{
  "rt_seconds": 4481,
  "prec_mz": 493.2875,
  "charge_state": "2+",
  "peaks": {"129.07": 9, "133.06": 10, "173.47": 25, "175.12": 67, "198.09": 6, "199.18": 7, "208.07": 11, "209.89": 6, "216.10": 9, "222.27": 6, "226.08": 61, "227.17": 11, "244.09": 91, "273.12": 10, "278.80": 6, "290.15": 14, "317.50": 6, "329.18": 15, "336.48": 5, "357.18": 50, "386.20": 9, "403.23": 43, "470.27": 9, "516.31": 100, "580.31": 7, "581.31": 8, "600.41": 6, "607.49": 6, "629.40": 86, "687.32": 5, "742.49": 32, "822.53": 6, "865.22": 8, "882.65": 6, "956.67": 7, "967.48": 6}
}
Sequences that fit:
- (fo)-SQLLILDR, 90%
Modifications: formylation on the N-terminus
Elemental formula: C43H76N12O14
Neutral mass: 984.560 Da
Residues whose order the peaks leave open: S1-Q2
Peak labels:
y1: 175.12
y2: 290.15
y3: 403.23
y4: 516.31
y5: 629.40
y6: 742.49
b2: 244.09
b3: 357.18
b4: 470.27
y2-NH3: 273.12
y3-NH3: 386.20
b2-H2O: 226.08
a2: 216.10
a3: 329.18
internal LL-CO: 199.18
internal LL: 227.17

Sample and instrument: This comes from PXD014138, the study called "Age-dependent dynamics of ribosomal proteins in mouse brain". The origin of the sample is Mus musculus. Sample details: strain: CD-1 IGS. Protein digestion was performed with trypsin. Which instrument? Orbitrap Fusion.